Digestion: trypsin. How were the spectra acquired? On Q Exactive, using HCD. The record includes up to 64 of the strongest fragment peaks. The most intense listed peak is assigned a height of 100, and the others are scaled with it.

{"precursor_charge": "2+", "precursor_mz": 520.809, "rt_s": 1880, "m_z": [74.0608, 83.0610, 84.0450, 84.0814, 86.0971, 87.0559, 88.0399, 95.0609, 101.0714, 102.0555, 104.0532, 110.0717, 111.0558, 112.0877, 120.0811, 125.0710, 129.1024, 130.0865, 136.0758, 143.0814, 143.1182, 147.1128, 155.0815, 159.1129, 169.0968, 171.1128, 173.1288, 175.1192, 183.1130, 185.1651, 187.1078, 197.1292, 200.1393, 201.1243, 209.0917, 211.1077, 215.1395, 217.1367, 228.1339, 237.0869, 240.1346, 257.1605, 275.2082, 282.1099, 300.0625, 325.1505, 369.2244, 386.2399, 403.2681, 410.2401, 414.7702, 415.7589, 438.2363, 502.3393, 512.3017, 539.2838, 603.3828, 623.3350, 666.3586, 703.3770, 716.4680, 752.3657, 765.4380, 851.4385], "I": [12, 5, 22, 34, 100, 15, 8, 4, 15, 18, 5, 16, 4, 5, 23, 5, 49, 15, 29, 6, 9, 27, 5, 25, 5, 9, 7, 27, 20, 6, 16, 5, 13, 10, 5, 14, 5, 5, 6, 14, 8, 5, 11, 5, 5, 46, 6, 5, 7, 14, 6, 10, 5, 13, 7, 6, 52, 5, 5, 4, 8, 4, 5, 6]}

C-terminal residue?
Lysine, symbol K.

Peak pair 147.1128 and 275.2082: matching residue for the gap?
Observed 128.0954, residue mass 128.0950, matched to lysine (K).

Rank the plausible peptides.
(pyro)-QVNITVQKK
Confidence in the match: very high
Alternatives: n/a

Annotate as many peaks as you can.
74.06 (Imm-T); 84.05 (a(1)); 84.08 (Imm-K-NH3); 86.10 (Imm-L/I); 87.06 (Imm-N); 101.07 (Imm-Q); 129.10 (y(1)-H2O); 130.09 (y(1)-NH3); 147.11 (y(1)); 173.13 (internal-TV-CO); 183.11 (a(2)); 197.13 (internal-IT-H2O); 200.14 (internal-NI-CO); 201.12 (internal-TV); 211.11 (b(2)); 215.14 (internal-IT); 228.13 (internal-NI); 257.16 (internal-QK); 275.21 (y(2)); 325.15 (b(3)); 386.24 (y(3)-NH3); 403.27 (y(3)); 410.24 (a(4)); 415.76 (y(7)(2+)); 438.24 (b(4)); 502.34 (y(4)); 512.30 (precursor-NH3(2+)); 539.28 (b(5)); 603.38 (y(5)); 716.47 (y(6))

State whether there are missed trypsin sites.
1 left uncut: after K8.

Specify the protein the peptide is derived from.
Very-long-chain (3R)-3-hydroxyacyl-CoA dehydratase 3 (HACD3, Q9P035, Homo sapiens), residues 77 to 85; it is shared, with other genes numbering 1.

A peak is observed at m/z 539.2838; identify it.
The ion b(5) gives the peak at m/z 539.2838; it corresponds to the first 5 residues (QVNIT), charge 1+.

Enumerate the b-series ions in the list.
b2, b3, b4 and b5.